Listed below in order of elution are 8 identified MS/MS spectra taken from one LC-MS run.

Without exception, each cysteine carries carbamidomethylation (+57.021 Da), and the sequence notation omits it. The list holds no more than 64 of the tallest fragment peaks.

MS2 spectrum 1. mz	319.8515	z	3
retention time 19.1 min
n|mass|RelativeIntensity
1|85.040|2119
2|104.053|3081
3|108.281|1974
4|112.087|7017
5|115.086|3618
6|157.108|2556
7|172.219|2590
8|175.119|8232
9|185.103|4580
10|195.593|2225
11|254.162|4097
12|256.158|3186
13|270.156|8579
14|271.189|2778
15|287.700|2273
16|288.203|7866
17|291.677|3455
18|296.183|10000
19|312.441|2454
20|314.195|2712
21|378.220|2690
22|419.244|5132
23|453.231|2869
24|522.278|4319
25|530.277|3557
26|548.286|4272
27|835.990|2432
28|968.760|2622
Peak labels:
175.119 → y1
288.203 → y2
419.244 → y3
548.286 → y4
157.108 → b2²⁺
270.156 → b4²⁺
530.277 → y4-H2O
296.183 → b2-NH3
522.278 → b4-NH3
254.162 → internal RP
104.053 → imm(M)
112.087 → imm(R-NH3)
Best match: RRPEMLR
Reliability: very high
Calculated monoisotopic mass: 956.5338 Da
Error: -1.2 ppm
Intensity explained: 61%

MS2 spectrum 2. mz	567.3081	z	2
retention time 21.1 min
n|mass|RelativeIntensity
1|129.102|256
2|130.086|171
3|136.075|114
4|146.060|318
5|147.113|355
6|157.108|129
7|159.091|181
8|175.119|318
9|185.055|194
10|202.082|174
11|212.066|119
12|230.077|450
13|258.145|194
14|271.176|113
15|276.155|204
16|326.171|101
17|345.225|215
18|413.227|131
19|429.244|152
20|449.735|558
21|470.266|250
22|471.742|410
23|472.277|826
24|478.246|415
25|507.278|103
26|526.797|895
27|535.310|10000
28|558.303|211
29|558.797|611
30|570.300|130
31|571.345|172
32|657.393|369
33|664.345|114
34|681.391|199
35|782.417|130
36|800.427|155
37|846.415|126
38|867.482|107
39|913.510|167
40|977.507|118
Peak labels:
175.119 → y1
664.345 → y6
977.507 → y9
470.266 → b4
846.415 → b8
157.108 → y1-H2O
271.176 → y2-NH3
800.427 → y8-CH4SO
913.510 → y9-CH4SO
782.417 → b8-CH4SO
471.742 → b9-NH3²⁺
535.310 → prec-CH4SO²⁺
558.303 → prec-H2O²⁺
558.797 → prec-NH3²⁺
Best match: RIAEGATM[+15.9949]IR
Reliability: high
Calculated monoisotopic mass: 1132.6023 Da
Error: -0.6 ppm
Intensity explained: 64%

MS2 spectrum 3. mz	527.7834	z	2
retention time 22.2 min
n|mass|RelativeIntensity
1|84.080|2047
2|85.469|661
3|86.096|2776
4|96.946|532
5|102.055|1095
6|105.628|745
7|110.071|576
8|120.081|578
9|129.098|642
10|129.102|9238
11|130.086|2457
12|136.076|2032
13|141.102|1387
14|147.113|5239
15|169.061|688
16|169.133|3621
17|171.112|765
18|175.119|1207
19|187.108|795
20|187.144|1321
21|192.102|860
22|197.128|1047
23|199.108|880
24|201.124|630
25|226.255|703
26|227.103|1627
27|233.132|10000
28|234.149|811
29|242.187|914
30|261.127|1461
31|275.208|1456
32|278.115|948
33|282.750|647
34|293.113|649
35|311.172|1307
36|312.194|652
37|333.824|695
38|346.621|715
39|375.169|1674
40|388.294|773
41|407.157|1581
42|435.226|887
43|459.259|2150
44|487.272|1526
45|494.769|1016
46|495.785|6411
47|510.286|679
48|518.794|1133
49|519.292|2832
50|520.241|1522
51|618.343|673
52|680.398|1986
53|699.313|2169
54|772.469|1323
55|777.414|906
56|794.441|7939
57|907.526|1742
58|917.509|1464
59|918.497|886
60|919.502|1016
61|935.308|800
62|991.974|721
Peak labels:
147.113 → y1
275.208 → y2
388.294 → y3
680.398 → y5
794.441 → y6
907.526 → y7
261.127 → b2
375.169 → b3
129.102 → y1-H2O
130.086 → y1-NH3
777.414 → y6-NH3
197.128 → b2-CH4SO
311.172 → b3-CH4SO
233.132 → a2
495.785 → prec-CH4SO²⁺
407.157 → internal NYE
520.241 → internal INYE
84.080 → imm(K-NH3)
86.096 → imm(L/I)
102.055 → imm(E)
136.076 → imm(Y)
Best match: M[+15.9949]INYELKK
Reliability: very high
Calculated monoisotopic mass: 1053.5529 Da
Error: -0.6 ppm
Intensity explained: 60%

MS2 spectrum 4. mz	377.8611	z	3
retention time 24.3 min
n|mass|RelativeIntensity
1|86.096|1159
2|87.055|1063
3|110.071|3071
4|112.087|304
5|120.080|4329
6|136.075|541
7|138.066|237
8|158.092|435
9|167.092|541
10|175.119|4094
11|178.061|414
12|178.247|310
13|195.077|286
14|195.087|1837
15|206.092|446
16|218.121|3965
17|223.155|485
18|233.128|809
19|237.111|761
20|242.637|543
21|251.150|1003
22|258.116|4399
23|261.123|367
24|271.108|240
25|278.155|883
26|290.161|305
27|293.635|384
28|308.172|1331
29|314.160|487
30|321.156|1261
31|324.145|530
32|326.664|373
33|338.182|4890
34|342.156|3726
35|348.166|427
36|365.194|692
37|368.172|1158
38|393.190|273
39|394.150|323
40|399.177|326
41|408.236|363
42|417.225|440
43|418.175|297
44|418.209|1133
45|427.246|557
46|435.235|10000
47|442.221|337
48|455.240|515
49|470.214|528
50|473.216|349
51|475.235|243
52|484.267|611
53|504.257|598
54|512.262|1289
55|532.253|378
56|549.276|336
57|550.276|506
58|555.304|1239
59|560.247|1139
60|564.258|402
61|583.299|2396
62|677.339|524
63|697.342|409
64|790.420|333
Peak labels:
175.119 → y1
338.182 → y2
435.235 → y3
218.121 → y3²⁺
549.276 → y4
677.339 → y6
790.420 → y7
342.156 → b3
455.240 → b4
512.262 → b5
583.299 → b6
697.342 → b7
158.092 → y1-NH3
321.156 → y2-NH3
417.225 → y3-H2O
418.209 → y3-NH3
532.253 → y4-NH3
324.145 → b3-H2O
314.160 → a3
427.246 → a4
484.267 → a5
555.304 → a6
167.092 → internal GH-CO
195.087 → internal GH
223.155 → internal HL-CO
233.128 → internal PY-CO
251.150 → internal HL
261.123 → internal PY
308.172 → internal GHL
365.194 → internal GHLG
86.096 → imm(L/I)
87.055 → imm(N)
110.071 → imm(H)
112.087 → imm(R-NH3)
120.080 → imm(F)
136.075 → imm(Y)
Best match: FGHLGANPYR
Reliability: very high
Calculated monoisotopic mass: 1130.5621 Da
Error: -0.6 ppm
Intensity explained: 77%

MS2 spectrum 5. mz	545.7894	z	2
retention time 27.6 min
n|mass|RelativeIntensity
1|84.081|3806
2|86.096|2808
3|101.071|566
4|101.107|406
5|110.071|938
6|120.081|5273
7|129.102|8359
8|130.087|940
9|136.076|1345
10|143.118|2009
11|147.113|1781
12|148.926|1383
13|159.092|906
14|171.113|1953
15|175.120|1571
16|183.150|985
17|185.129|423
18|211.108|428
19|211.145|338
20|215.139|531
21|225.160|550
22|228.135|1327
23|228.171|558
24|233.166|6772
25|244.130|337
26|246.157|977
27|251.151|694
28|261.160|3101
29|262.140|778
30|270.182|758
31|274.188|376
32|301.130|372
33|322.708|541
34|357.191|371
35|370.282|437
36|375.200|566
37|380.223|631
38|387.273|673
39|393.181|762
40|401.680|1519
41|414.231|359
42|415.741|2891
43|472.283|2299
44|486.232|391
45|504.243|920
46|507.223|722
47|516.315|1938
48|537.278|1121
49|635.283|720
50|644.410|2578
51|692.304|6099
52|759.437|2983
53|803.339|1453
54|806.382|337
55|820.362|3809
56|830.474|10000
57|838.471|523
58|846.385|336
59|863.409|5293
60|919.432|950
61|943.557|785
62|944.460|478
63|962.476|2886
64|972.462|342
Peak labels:
147.113 → y1
262.140 → y2
393.181 → y3
507.223 → y4
806.382 → y6
863.409 → y7
962.476 → y8
228.171 → b2
944.460 → b8
129.102 → y1-H2O
130.087 → y1-NH3
244.130 → y2-H2O
846.385 → y7-NH3
211.145 → b2-NH3
101.107 → a1
537.278 → prec-NH3²⁺
84.081 → imm(K-NH3)
86.096 → imm(L/I)
159.092 → imm(W)
Best match: KVGIWNMDK
Reliability: very high
Calculated monoisotopic mass: 1089.5641 Da
Error: +0.1 ppm
Intensity explained: 30%
Likely co-fragmented peptide: FLADKELVR [z=2] - y1 175.120, b2 261.160, y2 274.188, y3 387.273, y4 516.315, y5 644.410, y6 759.437, y7 830.474, y8 943.557

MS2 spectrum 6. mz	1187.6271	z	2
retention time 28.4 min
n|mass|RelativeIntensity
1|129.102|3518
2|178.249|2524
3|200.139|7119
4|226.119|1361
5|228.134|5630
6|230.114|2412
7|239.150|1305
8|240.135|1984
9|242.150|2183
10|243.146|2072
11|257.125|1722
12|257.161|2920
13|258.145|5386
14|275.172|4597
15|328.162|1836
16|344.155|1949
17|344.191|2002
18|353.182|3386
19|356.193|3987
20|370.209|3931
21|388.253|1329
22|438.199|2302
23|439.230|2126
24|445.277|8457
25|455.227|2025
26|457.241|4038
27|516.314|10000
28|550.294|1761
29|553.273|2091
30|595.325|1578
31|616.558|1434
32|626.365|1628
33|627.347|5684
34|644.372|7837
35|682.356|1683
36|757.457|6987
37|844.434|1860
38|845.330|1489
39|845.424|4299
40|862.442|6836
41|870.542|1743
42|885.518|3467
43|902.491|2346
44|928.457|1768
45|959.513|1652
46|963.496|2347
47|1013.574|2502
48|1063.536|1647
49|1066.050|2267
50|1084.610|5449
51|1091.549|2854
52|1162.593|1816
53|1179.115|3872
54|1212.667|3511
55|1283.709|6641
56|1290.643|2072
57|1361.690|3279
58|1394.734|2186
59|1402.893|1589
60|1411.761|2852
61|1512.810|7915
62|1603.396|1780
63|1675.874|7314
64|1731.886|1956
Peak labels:
275.172 → y2
388.253 → y3
445.277 → y4
516.314 → y5
644.372 → y6
757.457 → y7
885.518 → y8
1013.574 → y9
1084.610 → y10
1212.667 → y11
1283.709 → y12
1411.761 → y13
1512.810 → y14
1675.874 → y15
902.491 → y16²⁺
959.513 → y17²⁺
228.134 → b2
356.193 → b3
457.241 → b4
862.442 → b7
963.496 → b8
1091.549 → b9
1162.593 → b10
1290.643 → b11
1361.690 → b12
129.102 → y1-H2O
257.161 → y2-H2O
258.145 → y2-NH3
627.347 → y6-NH3
1394.734 → y13-NH3
439.230 → b4-H2O
553.273 → b5-H2O
682.356 → b6-NH3
844.434 → b7-H2O
200.139 → a2
1179.115 → prec-NH3²⁺
230.114 → internal QT
242.150 → internal IQ
243.146 → internal NK
257.125 → internal QQ
328.162 → internal QAQ
344.155 → internal QTN
344.191 → internal TNK
370.209 → internal QQI
Best match: NIQTNKYTQAQAQQIQAGIQK
Reliability: very high
Calculated monoisotopic mass: 2373.2401 Da
Error: -0.2 ppm
Intensity explained: 81%

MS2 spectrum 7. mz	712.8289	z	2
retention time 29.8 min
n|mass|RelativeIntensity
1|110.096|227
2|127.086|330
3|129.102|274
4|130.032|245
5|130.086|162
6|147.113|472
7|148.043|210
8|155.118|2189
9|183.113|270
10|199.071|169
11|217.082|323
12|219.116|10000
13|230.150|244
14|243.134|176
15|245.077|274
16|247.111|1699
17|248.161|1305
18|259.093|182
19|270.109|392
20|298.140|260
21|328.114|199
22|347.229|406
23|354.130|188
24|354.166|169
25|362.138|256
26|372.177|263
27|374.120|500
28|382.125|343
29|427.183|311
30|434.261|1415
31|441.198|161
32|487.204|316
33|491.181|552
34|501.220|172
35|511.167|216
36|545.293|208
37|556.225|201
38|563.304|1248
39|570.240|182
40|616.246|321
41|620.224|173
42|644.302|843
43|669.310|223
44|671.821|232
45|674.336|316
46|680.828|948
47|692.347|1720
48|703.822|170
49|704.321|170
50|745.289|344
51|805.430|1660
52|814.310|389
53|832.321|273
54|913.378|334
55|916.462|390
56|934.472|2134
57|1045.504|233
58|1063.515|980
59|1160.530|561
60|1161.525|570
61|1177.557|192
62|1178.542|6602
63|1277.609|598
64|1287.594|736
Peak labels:
147.113 → y1
347.229 → y3
434.261 → y4
563.304 → y5
692.347 → y6
129.102 → y1-H2O
130.086 → y1-NH3
545.293 → y5-H2O
674.336 → y6-H2O
1277.609 → y11-H2O
491.181 → b4-NH3
703.822 → prec-H2O²⁺
704.321 → prec-NH3²⁺
Best match: EYNTPQEESSLK
Reliability: high
Calculated monoisotopic mass: 1423.6467 Da
Error: -2.4 ppm
Intensity explained: 16%
Likely co-fragmented peptide: M[+15.9949]VNEELEESVTK [z=2] - b2 247.111, y2 248.161, y7 805.430, y8 934.472, y9 1063.515, y10 1177.557

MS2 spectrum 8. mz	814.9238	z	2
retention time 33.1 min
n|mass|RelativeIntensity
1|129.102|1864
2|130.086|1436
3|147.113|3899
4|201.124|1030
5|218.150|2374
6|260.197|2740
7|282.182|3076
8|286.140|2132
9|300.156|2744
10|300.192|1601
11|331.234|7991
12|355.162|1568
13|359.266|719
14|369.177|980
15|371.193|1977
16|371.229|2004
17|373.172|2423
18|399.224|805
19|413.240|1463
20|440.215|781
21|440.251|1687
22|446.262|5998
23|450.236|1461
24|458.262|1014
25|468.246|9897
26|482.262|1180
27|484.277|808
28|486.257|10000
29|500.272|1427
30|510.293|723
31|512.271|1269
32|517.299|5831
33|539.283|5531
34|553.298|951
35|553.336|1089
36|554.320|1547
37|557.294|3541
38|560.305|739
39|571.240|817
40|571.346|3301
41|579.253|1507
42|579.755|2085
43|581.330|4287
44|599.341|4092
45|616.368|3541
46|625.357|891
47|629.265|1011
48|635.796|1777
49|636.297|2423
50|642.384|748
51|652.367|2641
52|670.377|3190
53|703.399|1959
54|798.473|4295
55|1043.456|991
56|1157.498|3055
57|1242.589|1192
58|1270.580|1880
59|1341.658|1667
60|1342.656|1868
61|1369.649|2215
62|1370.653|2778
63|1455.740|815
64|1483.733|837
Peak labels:
147.113 → y1
260.197 → y2
359.266 → y3
629.265 → b6
1043.456 → b10
1157.498 → b11
579.253 → b11²⁺
1270.580 → b12
635.796 → b12²⁺
1369.649 → b13
129.102 → y1-H2O
130.086 → y1-NH3
1242.589 → a12
1341.658 → a13
579.755 → b11²⁺ iso1
636.297 → b12²⁺ iso1
1342.656 → a13 iso1
1370.653 → b13 iso1
Best match: DANGDRPGPYNLVIK
Reliability: high
Calculated monoisotopic mass: 1627.8318 Da
Error: +0.8 ppm
Intensity explained: 23%

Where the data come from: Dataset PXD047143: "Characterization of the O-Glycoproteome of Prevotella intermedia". Source organism: Prevotella intermedia ATCC 25611 = DSM 20706. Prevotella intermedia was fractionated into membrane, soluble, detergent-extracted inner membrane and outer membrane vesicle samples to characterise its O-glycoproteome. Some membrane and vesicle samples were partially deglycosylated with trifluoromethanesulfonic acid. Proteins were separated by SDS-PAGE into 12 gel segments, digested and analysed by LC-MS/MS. The sample: strain: ATCC 25611. The digesting enzyme was trypsin. Spectra were acquired on Orbitrap Fusion Lumos.